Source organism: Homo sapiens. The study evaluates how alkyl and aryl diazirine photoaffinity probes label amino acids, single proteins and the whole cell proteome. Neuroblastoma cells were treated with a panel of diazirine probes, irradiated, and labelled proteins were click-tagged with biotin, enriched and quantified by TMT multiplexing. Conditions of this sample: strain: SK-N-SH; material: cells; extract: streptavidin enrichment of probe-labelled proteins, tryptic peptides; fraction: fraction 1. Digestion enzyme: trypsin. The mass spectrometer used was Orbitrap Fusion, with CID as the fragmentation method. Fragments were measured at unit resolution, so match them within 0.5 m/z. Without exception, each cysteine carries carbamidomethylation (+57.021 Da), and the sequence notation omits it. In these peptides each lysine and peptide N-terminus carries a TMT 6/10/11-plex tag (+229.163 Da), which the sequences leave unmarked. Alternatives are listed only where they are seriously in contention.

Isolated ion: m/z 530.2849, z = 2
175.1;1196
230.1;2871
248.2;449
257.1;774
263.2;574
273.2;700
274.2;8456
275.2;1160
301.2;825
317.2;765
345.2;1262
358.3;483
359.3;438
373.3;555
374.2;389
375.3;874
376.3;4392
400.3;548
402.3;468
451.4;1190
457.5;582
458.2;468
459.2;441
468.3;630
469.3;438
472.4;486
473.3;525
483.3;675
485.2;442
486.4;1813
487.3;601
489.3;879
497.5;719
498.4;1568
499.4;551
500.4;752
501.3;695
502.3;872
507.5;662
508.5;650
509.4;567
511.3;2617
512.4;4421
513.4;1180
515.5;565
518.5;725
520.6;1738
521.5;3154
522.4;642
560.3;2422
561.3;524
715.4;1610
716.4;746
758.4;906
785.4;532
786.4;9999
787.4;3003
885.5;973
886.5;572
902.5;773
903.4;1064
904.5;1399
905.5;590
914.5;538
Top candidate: DGSAPEVR
P(correct): 0.98
PTMs: only the fixed ones
Monoisotopic mass: 1058.5559 Da
Bonds covered: 6 of 7
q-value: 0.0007
Protein match: Neurosecretory protein VGF (VGF, O15240)
Measured neutral mass: 1058.555 Da
Residues whose order the peaks leave open: P5-E6
Annotation: [(786.4, "b6"), (274.2, "y2"), (521.5, "precursor-18^2+"), (787.4, "b6 isotope"), (560.3, "b4"), (715.4, "y7"), (345.2, "b1"), (175.1, "y1"), (885.5, "b7"), (758.4, "a6"), (489.3, "b3"), (257.1, "y2-17"), (317.2, "a1"), (500.4, "y4"), (716.4, "y7 isotope"), (483.3, "y4-17"), (886.5, "b7 isotope"), (561.3, "b4 isotope"), (358.3, "y7^2+"), (402.3, "b2")]